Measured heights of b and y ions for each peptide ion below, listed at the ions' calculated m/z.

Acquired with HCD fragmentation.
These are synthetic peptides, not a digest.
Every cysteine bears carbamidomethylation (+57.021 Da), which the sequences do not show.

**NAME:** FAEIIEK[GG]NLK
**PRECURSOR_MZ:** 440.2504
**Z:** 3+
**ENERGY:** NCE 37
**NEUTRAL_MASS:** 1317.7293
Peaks
147.113 | 430 y1
219.113 | 999 b2
260.197 | 150 y2
348.155 | 909 b3
374.240 | 519 y3
461.239 | 160 b4
616.378 | 460 y4
745.420 | 609 y5
858.504 | 430 y6
971.588 | 80 y7
END

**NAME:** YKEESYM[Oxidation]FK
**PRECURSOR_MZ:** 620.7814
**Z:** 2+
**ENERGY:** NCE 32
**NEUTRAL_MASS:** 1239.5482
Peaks
147.113 | 110 y1
292.166 | 420 b2
294.181 | 180 y2
421.208 | 210 b3
441.217 | 150 y3
539.250 | 579 y8(2+)
550.251 | 30 b4
604.280 | 100 y4
637.283 | 30 b5
691.312 | 250 y5
800.346 | 30 b6
820.355 | 320 y6
947.382 | 20 b7
949.397 | 999 y7
1077.492 | 50 y8
END

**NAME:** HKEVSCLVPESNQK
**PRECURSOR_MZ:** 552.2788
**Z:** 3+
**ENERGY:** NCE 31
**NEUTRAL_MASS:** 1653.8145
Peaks
147.113 | 30 y1
266.161 | 20 b2
275.171 | 10 y2
351.674 | 330 y6(2+)
371.171 | 70 b6(2+)
389.214 | 20 y3
395.204 | 10 b3
401.209 | 20 y7(2+)
427.713 | 190 b7(2+)
476.246 | 120 y4
477.247 | 70 b8(2+)
494.272 | 40 b4
581.304 | 20 b5
605.289 | 60 y5
702.342 | 999 y6
741.335 | 50 b6
801.410 | 50 y7
854.419 | 130 b7
953.487 | 50 b8
END

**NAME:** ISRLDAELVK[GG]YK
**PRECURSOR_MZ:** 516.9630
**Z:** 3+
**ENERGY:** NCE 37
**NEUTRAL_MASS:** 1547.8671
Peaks
147.113 | 100 y1
201.123 | 20 b2
293.171 | 30 b5(2+)
310.176 | 320 y2
326.195 | 10 y4(2+)
357.224 | 50 b3
393.211 | 20 b7(2+)
470.309 | 20 b4
552.314 | 619 y3
585.336 | 430 b5
651.382 | 410 y4
656.373 | 330 b6
718.399 | 110 y11(2+)
764.466 | 130 y5
785.415 | 999 b7
893.509 | 20 y6
898.499 | 230 b8
997.568 | 40 b9
END

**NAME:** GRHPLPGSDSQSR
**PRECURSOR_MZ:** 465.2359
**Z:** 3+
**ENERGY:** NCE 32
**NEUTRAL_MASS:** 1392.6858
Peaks
175.119 | 60 y1
176.098 | 40 b3(2+)
214.130 | 180 b2
224.624 | 90 b4(2+)
262.151 | 30 y2
281.166 | 90 b5(2+)
329.693 | 20 b6(2+)
351.189 | 809 b3
390.210 | 30 y3
417.191 | 949 y8(2+)
448.242 | 90 b4
459.233 | 20 b9(2+)
477.242 | 360 y4
561.326 | 839 b5
592.269 | 120 y5
679.301 | 280 y6
715.400 | 20 b7
736.322 | 829 y7
833.375 | 999 y8
END

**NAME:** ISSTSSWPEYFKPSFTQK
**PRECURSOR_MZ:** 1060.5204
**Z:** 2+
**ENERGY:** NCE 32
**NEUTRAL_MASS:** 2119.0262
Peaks
147.113 | 40 y1
201.123 | 90 b2
275.171 | 70 y2
288.155 | 10 b3
376.219 | 100 y3
389.203 | 20 b4
476.235 | 10 b5
523.287 | 50 y4
563.267 | 40 b6
610.320 | 20 y5
686.351 | 240 y11(2+)
707.372 | 899 y6
749.346 | 60 b7
779.390 | 60 y12(2+)
835.467 | 250 y7
866.422 | 50 y14(2+)
916.946 | 40 y15(2+)
960.462 | 20 y16(2+)
982.536 | 150 y8
1003.978 | 40 y17(2+)
1145.599 | 100 y9
1274.642 | 70 y10
1371.694 | 999 y11
1557.774 | 70 y12
END

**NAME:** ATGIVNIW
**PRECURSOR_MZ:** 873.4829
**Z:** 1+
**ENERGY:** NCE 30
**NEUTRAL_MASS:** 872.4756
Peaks
173.092 | 120 b2
205.097 | 200 y1
230.114 | 190 b3
318.181 | 370 y2
343.198 | 999 b4
442.266 | 400 b5
556.309 | 849 b6
669.393 | 569 b7
END